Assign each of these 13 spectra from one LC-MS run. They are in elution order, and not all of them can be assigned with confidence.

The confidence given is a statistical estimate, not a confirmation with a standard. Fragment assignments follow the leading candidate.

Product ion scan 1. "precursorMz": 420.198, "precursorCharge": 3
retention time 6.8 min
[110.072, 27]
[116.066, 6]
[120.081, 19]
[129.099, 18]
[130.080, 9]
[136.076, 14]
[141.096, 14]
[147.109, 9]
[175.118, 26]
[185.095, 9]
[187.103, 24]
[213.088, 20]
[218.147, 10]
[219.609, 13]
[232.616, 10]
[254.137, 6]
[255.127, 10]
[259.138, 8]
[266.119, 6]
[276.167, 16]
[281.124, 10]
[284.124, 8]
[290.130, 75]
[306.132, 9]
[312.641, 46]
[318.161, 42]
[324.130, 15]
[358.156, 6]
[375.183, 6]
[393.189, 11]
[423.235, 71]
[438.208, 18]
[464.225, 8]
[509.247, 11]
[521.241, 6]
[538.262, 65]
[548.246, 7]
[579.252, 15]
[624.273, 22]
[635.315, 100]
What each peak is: imm H (110.07), imm F (120.08), y1 (175.12), DP internal (213.09), b3 2+ (219.61), b4 2+ (255.13), y2-NH3 (259.14), y2 (276.17), b2-NH3 (284.12), b5 2+ (312.64), y5 2+ (318.16), HAD internal (324.13), y3 (423.24), b3 (438.21), b4 (509.25), y4-NH3 (521.24), y4 (538.26), b5 (624.27), y5 (635.32)
Call: (+57.02)-DKHADPDFTR
Certainty: low
Could also be: DK(+57.02)HADPDFTR (very low)
These differ only in where the modification sits.

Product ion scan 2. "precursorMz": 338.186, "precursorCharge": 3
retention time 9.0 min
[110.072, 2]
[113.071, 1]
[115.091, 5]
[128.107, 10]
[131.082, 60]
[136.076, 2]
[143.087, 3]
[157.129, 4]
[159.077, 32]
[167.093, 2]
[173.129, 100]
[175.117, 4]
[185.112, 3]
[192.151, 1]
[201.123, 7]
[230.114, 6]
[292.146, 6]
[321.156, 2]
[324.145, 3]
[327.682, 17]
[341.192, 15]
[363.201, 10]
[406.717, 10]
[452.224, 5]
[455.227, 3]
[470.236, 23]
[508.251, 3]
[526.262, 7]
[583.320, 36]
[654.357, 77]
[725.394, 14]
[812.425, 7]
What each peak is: imm H (110.07), SA-CO internal (131.08), SA internal (159.08), a2 (173.13), b2 (201.12), SAA internal (230.11), y5 2+ (327.68), y2 (341.19), y6 2+ (363.20), y7 2+ (406.72), y3-H2O (452.22), y3 (470.24), ALEH(+57.02) internal (508.25), y4 (583.32), y5 (654.36), y6 (725.39), y7 (812.43)
Call: SISAALEH(+57.02)K
Certainty: moderate
Could also be: SISAALEHK(+57.02) (very low)
These differ only in where the modification sits.

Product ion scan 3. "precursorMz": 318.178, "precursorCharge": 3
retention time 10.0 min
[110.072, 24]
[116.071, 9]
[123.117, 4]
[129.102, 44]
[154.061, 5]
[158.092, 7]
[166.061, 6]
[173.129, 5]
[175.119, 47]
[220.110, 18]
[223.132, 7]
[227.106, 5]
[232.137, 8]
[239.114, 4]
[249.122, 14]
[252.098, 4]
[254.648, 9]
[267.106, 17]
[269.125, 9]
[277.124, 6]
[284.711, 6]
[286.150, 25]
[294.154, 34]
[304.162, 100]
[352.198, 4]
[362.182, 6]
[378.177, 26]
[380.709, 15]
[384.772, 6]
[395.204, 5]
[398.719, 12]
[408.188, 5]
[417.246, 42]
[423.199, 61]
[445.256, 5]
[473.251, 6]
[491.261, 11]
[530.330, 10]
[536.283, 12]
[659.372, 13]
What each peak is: imm H (110.07), a1 (129.10), y1-NH3 (158.09), y1 (175.12), y2-H2O (286.15), b2 (294.15), y2 (304.16), a3 (395.20), y6 2+ (398.72), y3 (417.25), b3 (423.20), y4 (530.33), b4 (536.28), y5 (659.37)
Call: (+57.02)-VHELIER
Certainty: high
Could also be: VH(+57.02)ELIER (very low)
These differ only in where the modification sits.
Monoisotopic mass: 951.5138 Da

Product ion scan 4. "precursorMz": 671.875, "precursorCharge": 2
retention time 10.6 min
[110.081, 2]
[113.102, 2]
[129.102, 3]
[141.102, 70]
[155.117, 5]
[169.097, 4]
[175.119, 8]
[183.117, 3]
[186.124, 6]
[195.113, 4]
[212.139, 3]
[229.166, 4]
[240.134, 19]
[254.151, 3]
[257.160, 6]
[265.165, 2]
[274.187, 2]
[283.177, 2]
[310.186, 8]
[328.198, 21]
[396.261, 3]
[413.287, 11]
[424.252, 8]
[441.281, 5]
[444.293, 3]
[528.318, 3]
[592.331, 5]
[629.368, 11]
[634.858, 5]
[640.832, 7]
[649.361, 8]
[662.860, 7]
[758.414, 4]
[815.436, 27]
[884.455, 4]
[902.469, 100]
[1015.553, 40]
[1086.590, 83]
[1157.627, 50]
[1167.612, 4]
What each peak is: y1 (175.12), b1 (186.12), a2 (229.17), b2-NH3 (240.13), b2 (257.16), y2 (274.19), b3-H2O (310.19), b3 (328.20), a4 (413.29), b4-NH3 (424.25), b4 (441.28), y4 (444.29), b5 (528.32), y6 (629.37), y7 (758.41), y8 (815.44), y9-H2O (884.46), y9 (902.47), y10 (1015.55), y11 (1086.59), y12 (1157.63)
Call: (+57.02)-KAAISGENAGLVR
Certainty: moderate
Could also be: K(+57.02)AAISGENAGLVR (very low)
These differ only in where the modification sits.

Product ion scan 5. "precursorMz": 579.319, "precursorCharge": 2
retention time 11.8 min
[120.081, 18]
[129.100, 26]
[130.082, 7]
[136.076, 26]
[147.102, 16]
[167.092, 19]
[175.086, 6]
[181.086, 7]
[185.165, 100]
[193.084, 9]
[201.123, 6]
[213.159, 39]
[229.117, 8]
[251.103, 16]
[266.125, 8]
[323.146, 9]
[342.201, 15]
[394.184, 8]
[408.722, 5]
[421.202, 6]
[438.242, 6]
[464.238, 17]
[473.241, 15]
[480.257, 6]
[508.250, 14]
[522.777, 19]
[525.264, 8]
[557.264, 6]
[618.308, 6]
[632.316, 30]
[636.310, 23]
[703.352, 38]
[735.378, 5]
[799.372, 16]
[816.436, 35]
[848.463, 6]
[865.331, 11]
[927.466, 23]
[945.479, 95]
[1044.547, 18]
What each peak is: imm Y (136.08), a2 (185.17), VE-CO internal (201.12), b2 (213.16), VE internal (229.12), AH(+57.02) internal (266.13), H(+57.02)Q internal (323.15), b3 (342.20), AH(+57.02)Q internal (394.18), y6 2+ (408.72), y7-H2O 2+ (464.24), y7 2+ (473.24), ELAH(+57.02) internal (508.25), y8 2+ (522.78), y4 (632.32), y5 (703.35), y6 (816.44), b7 (848.46), y7-H2O (927.47), y7 (945.48), y8 (1044.55)
Call: LVELAH(+57.02)QYK
Certainty: moderate
Could also be: none

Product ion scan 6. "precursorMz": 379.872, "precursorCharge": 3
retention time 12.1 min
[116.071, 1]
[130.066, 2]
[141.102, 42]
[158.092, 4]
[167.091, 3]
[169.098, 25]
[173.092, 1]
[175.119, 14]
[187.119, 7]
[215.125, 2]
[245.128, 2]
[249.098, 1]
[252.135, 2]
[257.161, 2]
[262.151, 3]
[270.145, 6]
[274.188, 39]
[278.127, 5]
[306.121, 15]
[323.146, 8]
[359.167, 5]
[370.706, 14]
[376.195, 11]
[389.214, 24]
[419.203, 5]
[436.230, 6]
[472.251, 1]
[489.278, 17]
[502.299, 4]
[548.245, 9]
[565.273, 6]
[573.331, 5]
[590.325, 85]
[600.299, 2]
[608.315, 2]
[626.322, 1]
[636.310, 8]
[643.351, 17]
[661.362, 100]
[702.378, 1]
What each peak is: y1-NH3 (158.09), y1 (175.12), y2-NH3 (257.16), y2 (274.19), b2-NH3 (306.12), b2 (323.15), y3 (389.21), b3-NH3 (419.20), b3 (436.23), y4 (502.30), b4-NH3 (548.25), b4 (565.27), y5 (573.33), a5 (608.32), b5 (636.31), y6 (702.38)
Call: QH(+57.02)IEAIDVR
Certainty: low
Could also be: (+57.02)-QHIEAIDVR (very low)
These differ only in where the modification sits.

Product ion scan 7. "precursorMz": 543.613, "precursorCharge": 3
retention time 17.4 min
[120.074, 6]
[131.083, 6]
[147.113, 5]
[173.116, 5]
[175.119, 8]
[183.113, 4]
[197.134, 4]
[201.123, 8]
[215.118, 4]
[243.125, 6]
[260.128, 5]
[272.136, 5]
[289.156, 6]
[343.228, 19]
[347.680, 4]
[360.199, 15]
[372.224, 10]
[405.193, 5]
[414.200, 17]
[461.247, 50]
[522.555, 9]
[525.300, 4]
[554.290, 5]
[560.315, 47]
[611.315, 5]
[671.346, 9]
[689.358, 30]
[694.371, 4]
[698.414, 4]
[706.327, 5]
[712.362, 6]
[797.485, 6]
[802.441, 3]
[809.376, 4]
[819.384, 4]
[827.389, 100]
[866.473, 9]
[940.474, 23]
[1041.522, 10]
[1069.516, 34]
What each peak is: y1 (175.12), VT-H2O internal (183.11), VT internal (201.12), y2-NH3 (272.14), b6-H2O 2+ (347.68), y3 (360.20), b7-H2O 2+ (405.19), b7 2+ (414.20), y4 (461.25), b4 (554.29), y5 (560.32), b5 (611.32), y6-H2O (671.35), y6 (689.36), b6 (712.36), y7 (802.44), b7-H2O (809.38), b7 (827.39), b8 (940.47), a9 (1041.52), b9 (1069.52)
Call: (+26.02)-IREEGTDLEVTANR
Certainty: moderate
Could also be: none

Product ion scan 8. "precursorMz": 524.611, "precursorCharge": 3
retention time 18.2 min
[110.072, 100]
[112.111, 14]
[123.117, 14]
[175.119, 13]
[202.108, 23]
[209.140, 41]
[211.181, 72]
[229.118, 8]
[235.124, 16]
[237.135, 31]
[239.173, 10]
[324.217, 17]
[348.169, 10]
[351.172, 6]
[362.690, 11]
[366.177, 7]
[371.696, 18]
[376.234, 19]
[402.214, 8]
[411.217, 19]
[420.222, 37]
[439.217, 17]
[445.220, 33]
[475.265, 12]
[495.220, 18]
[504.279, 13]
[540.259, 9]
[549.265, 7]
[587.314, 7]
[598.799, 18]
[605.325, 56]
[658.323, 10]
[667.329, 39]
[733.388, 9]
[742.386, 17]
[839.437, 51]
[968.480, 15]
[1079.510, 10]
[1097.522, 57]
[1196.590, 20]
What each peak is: imm H (110.07), a1 (112.11), y1 (175.12), VH-CO internal (209.14), a2 (211.18), VE internal (229.12), VH internal (237.14), b2 (239.17), HVE-H2O internal (348.17), y6-H2O 2+ (362.69), HVE internal (366.18), y6 2+ (371.70), b3 (376.23), y7-H2O 2+ (411.22), y7 2+ (420.22), y11 3+ (445.22), HVEE internal (495.22), y4 (504.28), y9-H2O 2+ (540.26), y9 2+ (549.27), y5-H2O (587.31), y10 2+ (598.80), y5 (605.33), y11-H2O 2+ (658.32), y11 2+ (667.33), b6 (733.39), y6 (742.39), y7 (839.44), y8 (968.48), y9-H2O (1079.51), y9 (1097.52), y10 (1196.59)
Call: (+26.02)-LVHVEEPHTETVR
Certainty: high
Could also be: none
Monoisotopic mass: 1570.8104 Da

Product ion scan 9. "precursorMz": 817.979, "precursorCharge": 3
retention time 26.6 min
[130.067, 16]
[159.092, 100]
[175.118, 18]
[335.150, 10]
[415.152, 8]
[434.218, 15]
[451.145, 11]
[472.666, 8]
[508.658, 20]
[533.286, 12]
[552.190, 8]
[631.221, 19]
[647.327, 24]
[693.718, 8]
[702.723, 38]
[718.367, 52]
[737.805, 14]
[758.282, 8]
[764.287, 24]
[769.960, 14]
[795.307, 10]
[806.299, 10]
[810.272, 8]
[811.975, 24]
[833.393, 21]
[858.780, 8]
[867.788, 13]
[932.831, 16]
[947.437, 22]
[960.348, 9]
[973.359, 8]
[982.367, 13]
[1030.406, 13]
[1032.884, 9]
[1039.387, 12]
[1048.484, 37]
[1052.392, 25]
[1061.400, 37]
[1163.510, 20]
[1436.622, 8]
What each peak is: imm W (159.09), y1 (175.12), y2 (335.15), y3 (434.22), y4 (533.29), y5 (647.33), y6 (718.37), y19 3+ (769.96), precursor-H2O 3+ (811.98), y7 (833.39), y15 2+ (932.83), y8 (947.44), y16-H2O 2+ (973.36), y16 2+ (982.37), y17 2+ (1032.88), y9 (1048.48), y18-H2O 2+ (1052.39), y18 2+ (1061.40), y10 (1163.51), y12 (1436.62)
Call: GSWGTVC(+57.02)DDSWDTNDANVVC(+57.02)R + a calcium ion in place of two protons (+37.947 Da) (site open)
Certainty: high
Could also be: none

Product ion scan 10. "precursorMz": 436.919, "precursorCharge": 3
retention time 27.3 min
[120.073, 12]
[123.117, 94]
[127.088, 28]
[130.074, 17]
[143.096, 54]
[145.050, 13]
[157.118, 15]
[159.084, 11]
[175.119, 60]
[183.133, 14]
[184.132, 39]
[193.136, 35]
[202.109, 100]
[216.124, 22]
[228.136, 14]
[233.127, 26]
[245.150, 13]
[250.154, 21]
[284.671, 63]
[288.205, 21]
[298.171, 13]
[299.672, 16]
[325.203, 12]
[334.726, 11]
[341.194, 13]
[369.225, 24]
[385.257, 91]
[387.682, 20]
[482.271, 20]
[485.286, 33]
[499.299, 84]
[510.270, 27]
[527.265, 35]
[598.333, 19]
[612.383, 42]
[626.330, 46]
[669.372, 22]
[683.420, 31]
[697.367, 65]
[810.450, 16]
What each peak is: y1 (175.12), LN internal (228.14), y4 2+ (250.15), y2 (288.21), y3 (385.26), y4-NH3 (482.27), y4 (499.30), b4 (527.27), a5 (598.33), y5 (612.38), b5 (626.33), a6 (669.37), y6 (683.42), b6 (697.37), b7 (810.45)
Call: (+26.02)-KGEWVALNPLR
Certainty: low
Could also be: none

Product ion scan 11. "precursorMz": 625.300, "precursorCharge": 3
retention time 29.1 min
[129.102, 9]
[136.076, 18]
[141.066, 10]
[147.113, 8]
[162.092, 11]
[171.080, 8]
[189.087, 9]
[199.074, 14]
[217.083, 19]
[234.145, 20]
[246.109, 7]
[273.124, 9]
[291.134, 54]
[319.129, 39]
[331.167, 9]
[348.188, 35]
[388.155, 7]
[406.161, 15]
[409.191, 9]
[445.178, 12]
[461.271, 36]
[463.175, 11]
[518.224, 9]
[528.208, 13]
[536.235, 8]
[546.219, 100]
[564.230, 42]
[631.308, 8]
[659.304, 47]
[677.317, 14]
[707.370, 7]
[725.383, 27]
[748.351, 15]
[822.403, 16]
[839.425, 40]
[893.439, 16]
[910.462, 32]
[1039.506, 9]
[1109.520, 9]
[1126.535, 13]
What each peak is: y1-H2O (129.10), imm Y (136.08), y1 (147.11), SE-CO internal (189.09), SE internal (217.08), y2 (234.15), SGT internal (246.11), a2 (291.13), b2 (319.13), y3 (348.19), b3-H2O (388.16), b3 (406.16), y4 (461.27), a5 (536.24), b5-H2O (546.22), b5 (564.23), b6-H2O (659.30), b6 (677.32), y6-H2O (707.37), y6 (725.38), b7 (748.35), y7-NH3 (822.40), y7 (839.43), y8-NH3 (893.44), y8 (910.46), y9 (1039.51), y10-NH3 (1109.52), y10 (1126.54)
Call: (+26.02)-EYSGTIASEANTYLNSK
Certainty: high
Could also be: none
Monoisotopic mass: 1872.8741 Da

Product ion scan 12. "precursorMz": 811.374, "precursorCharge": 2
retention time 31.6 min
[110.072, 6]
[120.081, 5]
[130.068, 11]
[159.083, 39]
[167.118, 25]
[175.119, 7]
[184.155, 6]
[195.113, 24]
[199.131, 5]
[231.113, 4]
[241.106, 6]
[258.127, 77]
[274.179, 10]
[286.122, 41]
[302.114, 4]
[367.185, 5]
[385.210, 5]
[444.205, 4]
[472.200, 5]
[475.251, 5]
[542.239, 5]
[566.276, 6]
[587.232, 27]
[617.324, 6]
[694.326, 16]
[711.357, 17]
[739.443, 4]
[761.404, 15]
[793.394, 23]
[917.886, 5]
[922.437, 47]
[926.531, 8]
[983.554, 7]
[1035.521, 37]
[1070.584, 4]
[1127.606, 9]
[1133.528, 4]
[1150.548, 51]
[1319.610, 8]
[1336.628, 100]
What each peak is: y1 (175.12), a2 (258.13), b2 (286.12), WD internal (302.11), a3 (444.21), b3 (472.20), b4 (587.23), y5 (694.33), y6 (793.39), y7 (922.44), y8 (1035.52), y9-NH3 (1133.53), y9 (1150.55), y10-NH3 (1319.61), y10 (1336.63)
Call: (+26.02)-C(+57.02)VWDIEVQNNYR
Certainty: high
Could also be: none
Monoisotopic mass: 1620.7355 Da

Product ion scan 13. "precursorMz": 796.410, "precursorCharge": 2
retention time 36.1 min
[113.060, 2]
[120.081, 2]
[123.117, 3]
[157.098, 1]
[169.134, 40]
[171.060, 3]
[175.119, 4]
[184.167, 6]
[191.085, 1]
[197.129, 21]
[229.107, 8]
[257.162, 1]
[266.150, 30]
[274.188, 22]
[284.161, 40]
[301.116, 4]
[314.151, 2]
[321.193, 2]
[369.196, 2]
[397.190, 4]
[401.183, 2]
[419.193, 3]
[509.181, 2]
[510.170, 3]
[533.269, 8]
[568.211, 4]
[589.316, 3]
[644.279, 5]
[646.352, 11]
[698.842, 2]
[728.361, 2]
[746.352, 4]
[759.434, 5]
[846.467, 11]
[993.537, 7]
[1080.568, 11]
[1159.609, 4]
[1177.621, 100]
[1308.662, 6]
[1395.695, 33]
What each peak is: imm F (120.08), a2 (169.13), y1 (175.12), b2 (197.13), y2-NH3 (257.16), b3-H2O (266.15), y2 (274.19), b3 (284.16), b4-H2O (397.19), PSFS internal (419.19), y5 (533.27), y11 2+ (589.32), y6 (646.35), b7 (746.35), y7 (759.43), y8 (846.47), y9 (993.54), y10 (1080.57), y11-H2O (1159.61), y11 (1177.62), y12 (1308.66), y13 (1395.70)
Call: (+26.02)-AVSMPSFSILGSDVR
Certainty: high
Could also be: none
Monoisotopic mass: 1590.8076 Da

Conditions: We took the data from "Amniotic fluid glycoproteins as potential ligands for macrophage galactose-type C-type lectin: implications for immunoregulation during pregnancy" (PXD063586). Origin (species): Homo sapiens. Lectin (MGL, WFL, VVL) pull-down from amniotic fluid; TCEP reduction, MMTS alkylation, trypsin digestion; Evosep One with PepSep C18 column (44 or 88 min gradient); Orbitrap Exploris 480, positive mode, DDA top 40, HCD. Cleavage enzyme: trypsin. Spectra from Orbitrap Exploris 480.